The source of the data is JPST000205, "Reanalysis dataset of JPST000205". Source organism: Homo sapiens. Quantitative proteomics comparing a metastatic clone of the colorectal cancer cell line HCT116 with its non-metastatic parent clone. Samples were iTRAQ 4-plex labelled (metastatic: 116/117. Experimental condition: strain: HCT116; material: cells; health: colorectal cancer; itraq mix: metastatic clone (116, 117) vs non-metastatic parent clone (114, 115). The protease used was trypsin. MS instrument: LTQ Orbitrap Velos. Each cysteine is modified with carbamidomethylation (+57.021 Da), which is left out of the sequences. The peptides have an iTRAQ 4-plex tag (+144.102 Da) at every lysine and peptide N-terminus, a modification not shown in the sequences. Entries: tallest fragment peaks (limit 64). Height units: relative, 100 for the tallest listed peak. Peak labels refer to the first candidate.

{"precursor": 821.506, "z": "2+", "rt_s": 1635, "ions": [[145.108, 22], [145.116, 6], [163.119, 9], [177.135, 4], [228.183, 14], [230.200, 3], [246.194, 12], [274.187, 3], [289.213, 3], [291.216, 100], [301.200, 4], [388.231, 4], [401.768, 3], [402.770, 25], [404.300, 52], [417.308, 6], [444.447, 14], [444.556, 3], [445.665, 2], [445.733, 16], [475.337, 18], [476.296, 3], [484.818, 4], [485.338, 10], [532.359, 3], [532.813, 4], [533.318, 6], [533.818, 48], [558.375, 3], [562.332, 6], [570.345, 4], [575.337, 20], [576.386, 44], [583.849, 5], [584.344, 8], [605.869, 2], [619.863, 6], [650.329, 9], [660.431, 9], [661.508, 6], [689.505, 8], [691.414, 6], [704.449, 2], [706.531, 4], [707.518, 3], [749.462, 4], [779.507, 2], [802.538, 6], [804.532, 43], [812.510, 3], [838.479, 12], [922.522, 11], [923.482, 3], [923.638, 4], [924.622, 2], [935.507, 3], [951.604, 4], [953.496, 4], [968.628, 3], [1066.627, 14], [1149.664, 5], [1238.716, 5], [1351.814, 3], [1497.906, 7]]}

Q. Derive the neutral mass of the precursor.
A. With 1.00728 as the proton mass, (m/z − 1.00728) × 2 = 1640.997 Da.

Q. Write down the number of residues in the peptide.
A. It contains 9 residues.

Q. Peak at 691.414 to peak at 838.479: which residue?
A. Gap: 147.065 | Match: phenylalanine (F) | Residue mass: 147.068

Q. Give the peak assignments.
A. y1 291.216, y2 404.300, b5^2+ 533.818, y4 576.386, b3 804.532, b6-18^2+ 575.337, y3 475.337, b5 1066.627, y6 838.479, internal KDFD 650.329, b2 689.505, b6^2+ 584.344, b7^2+ 619.863, a2 661.508, b1 417.308, y5 691.414, b7 1238.716, b6-18 1149.664, b4 951.604, internal KD 388.231, y7-18 935.507, y4-18 558.375, y1-17 274.187, prec-18^2+ 812.510

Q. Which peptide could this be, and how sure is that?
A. KKDFDTALK (99%)